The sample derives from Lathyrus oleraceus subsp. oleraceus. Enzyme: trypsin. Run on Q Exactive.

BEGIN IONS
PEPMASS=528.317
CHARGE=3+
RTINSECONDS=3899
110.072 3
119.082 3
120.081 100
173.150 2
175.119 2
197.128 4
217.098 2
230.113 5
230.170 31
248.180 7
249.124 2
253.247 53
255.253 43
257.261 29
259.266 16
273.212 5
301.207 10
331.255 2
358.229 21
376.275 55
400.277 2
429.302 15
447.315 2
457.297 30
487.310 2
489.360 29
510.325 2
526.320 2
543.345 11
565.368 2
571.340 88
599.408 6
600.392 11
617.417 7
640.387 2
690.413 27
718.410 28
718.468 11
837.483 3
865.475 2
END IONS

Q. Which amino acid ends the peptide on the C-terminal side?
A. Lysine, written K.

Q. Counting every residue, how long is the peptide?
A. 10 residues long.

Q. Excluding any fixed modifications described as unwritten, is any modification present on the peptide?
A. Yes, namely a TMT 6/10/11-plex tag on the N-terminus and a TMT 6/10/11-plex tag on K10.

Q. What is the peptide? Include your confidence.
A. [TMT6plex]-AGVNFFTQIK[TMT6plex]
Confidence in the match: 99%

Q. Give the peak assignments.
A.
y1	376.275
y2	489.360
y3	617.417
y4	718.468
b1	301.207
b2	358.229
b3	457.297
b4	571.340
b5	718.410
b6	865.475
y3-H2O	599.408
y3-NH3	600.392
a1	273.212
a3	429.302
a4	543.345
a5	690.413
a6	837.483
TQ internal	230.113
FT internal	249.124
immonium F	120.081
cleaved tag	230.170

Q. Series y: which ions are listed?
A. y1, y2, y3 and y4.